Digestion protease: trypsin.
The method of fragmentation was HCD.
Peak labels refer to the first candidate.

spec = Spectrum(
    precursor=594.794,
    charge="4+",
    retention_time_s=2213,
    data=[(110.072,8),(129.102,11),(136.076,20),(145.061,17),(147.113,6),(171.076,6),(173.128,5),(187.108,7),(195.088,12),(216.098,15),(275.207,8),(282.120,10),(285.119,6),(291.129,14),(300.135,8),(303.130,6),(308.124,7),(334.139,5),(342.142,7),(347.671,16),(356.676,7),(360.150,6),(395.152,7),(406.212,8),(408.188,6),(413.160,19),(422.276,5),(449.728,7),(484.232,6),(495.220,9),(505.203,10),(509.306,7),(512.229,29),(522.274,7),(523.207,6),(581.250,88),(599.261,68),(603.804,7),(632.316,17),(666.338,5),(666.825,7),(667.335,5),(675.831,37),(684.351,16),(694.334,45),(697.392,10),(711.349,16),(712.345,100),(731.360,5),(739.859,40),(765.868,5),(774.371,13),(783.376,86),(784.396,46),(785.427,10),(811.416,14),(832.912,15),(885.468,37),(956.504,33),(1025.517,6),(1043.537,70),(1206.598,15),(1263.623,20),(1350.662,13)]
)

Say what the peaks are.
147.113 y1, 275.207 y2, 422.276 y3, 509.306 y4, 697.392 y6, 885.468 y8, 956.504 y9, 1043.537 y10, 522.274 y10++, 1206.598 y11, 603.804 y11++, 1263.623 y12, 632.316 y12++, 1350.662 y13, 675.831 y13++, 711.349 y14++, 739.859 y15++, 783.376 y16++, 832.912 y17++, 195.088 b2, 282.120 b3, 413.160 b4, 512.229 b5, 599.261 b6, 300.135 b6++, 712.345 b7, 356.676 b7++, 811.416 b8, 406.212 b8++, 449.728 b9++, 129.102 y1-H2O, 666.825 y13-H2O++, 774.371 y16-H2O++, 395.152 b4-H2O, 581.250 b6-H2O, 291.129 b6-H2O++, 694.334 b7-H2O, 347.671 b7-H2O++, 484.232 a5, 684.351 a7, 145.061 int. GS, 187.108 int. VS, 216.098 int. SGA, 303.130 int. SGAS, 308.124 int. SGY, 110.072 immonium H, 136.076 immonium Y

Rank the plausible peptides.
HGSMVSLVSGASGYSATSTSSFKK
Posterior probability: 99%

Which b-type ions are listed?
b2, b3, b4, b5, b6, b7, b8 and b9.

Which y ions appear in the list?
y1, y2, y3, y4, y6, y8, y9, y10, y11, y12, y13, y14, y15, y16 and y17.

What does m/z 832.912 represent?
The peak at m/z 832.912 is assigned to y17++, which represents the last 17 residues (VSGASGYSATSTSSFKK), charge 2+.